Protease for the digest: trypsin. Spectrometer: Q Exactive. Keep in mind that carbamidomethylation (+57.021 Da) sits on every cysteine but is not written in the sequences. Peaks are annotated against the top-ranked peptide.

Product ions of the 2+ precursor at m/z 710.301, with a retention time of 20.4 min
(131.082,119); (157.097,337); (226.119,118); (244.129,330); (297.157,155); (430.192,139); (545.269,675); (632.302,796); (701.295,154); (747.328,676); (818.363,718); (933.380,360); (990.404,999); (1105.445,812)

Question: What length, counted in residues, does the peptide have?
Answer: 15 residues.

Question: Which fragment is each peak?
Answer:
| m/z | ion |
|---|---|
| 157.097 | b2 |
| 226.119 | b3-18 |
| 244.129 | b3 |
| 297.157 | b4-18 |
| 430.192 | b5 |
| 545.269 | y5 |
| 632.302 | y6 |
| 701.295 | precursor-18^2 |
| 747.328 | y7 |
| 818.363 | y8 |
| 933.380 | y9 |
| 990.404 | y10 |
| 1105.445 | y11 |

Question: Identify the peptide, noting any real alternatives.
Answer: VGSADGDADSPEGSR
ID confidence: firm

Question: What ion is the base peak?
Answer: m/z 990.404 is y10: the last 10 residues (GDADSPEGSR), charge 1+.

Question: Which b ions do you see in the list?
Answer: b2, b3 and b5.

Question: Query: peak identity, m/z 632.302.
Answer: Identity of m/z 632.302: y6 - the last 6 residues (SPEGSR), charge 1+.